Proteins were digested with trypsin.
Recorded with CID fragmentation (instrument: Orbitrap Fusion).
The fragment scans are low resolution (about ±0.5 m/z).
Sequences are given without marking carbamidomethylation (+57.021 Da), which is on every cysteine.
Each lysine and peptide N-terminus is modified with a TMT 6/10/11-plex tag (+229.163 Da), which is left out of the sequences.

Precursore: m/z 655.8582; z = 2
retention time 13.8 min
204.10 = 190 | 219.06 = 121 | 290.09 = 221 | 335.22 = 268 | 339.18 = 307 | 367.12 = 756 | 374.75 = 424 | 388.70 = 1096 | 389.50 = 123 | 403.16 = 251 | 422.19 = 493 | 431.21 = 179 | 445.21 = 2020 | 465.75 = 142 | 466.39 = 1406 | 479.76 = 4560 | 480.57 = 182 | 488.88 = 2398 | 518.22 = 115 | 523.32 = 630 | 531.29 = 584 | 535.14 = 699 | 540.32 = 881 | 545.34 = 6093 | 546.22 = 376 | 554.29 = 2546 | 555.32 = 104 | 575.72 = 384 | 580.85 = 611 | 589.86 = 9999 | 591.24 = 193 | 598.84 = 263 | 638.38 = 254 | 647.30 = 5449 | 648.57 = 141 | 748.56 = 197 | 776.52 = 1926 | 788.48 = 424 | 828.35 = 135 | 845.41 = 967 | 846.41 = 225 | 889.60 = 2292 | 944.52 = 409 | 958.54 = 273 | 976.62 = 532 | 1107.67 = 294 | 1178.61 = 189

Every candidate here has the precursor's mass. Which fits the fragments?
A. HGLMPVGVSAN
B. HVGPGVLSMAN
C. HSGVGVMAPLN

B
Matches (b and y ions) = 8 for A, 21 for B and 5 for C.

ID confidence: 0.99
Assigned peaks: y(2) (204.10), y(3) (335.22), b(1) (367.12), b(6)(2+) (388.70), y(4) (422.19), b(7)(2+) (445.21), b(2) (466.39), b(8)(2+) (488.88), b(3) (523.32), y(5) (535.14), b(9)-H2O(2+) (545.34), b(9)(2+) (554.29), b(10)(2+) (589.86), precursor-H2O(2+) (647.30), b(6) (776.52), y(8) (788.48), y(9) (845.41), y(9) isotope (846.41), b(7) (889.60), y(10) (944.52), b(8)-H2O (958.54), b(8) (976.62), b(9) (1107.67)